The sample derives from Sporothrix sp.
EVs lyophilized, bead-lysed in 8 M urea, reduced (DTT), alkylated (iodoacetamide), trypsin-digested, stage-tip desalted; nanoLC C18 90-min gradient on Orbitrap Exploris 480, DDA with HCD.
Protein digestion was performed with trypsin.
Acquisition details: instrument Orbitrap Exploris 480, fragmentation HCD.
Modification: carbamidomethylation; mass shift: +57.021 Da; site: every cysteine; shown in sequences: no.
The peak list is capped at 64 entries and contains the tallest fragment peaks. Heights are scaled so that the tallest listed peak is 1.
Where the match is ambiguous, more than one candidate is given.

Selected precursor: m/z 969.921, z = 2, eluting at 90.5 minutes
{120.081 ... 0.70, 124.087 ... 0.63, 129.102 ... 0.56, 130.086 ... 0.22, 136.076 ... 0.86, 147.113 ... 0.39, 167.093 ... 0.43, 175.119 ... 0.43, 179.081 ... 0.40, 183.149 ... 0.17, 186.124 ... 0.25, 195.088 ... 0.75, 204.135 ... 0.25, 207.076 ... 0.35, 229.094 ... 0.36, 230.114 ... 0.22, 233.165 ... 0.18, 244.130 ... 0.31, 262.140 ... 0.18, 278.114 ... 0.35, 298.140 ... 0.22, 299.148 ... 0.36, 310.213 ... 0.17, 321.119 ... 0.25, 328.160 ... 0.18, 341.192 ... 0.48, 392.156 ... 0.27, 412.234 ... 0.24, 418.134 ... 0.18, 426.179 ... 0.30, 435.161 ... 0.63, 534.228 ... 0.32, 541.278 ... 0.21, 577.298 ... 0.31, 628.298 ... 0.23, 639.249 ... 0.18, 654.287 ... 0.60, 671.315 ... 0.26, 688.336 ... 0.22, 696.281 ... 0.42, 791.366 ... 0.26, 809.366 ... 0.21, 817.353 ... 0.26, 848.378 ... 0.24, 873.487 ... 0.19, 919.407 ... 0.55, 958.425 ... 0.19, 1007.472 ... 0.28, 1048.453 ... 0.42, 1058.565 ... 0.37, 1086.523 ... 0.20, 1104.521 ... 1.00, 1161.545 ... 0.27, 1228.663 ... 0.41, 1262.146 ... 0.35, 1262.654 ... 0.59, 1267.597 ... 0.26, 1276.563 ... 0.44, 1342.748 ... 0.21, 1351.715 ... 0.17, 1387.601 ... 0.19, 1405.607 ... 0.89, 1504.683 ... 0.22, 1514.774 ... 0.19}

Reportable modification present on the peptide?
Yes, it bears carbamylation on the N-terminus.

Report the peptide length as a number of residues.
16 amino acid residues.

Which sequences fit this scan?
(+43.01)-YNNVEDLEACFEAHGK
Assignment confidence: very likely, 90%
Not ruled out: none close

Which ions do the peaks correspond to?
147.113 [y1] | 204.135 [y2] | 341.192 [y3] | 412.234 [y4] | 541.278 [y5] | 688.336 [y6] | 848.378 [y7] | 919.407 [y8] | 1048.453 [y9] | 1161.545 [y10] | 1276.563 [y11] | 1405.607 [y12] | 1504.683 [y13] | 207.076 [b1] | 321.119 [b2] | 435.161 [b3] | 534.228 [b4] | 129.102 [y1-H2O] | 130.086 [y1-NH3] | 186.124 [y2-H2O] | 671.315 [y6-NH3] | 1387.601 [y12-H2O] | 418.134 [b3-NH3] | 179.081 [a1] | 167.093 [internal-HG-CO] | 195.088 [internal-HG] | 229.094 [internal-NN] | 328.160 [internal-NNV] | 120.081 [imm. F] | 136.076 [imm. Y]

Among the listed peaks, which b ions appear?
b1, b2, b3 and b4.

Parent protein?
Ornithine aminotransferase (CAR2, A0ABP0BY58, Sporothrix eucalyptigena), residues 199 to 214.

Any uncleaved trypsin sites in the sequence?
Zero.

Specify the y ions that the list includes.
y1, y2, y3, y4, y5, y6, y7, y8, y9, y10, y11, y12 and y13.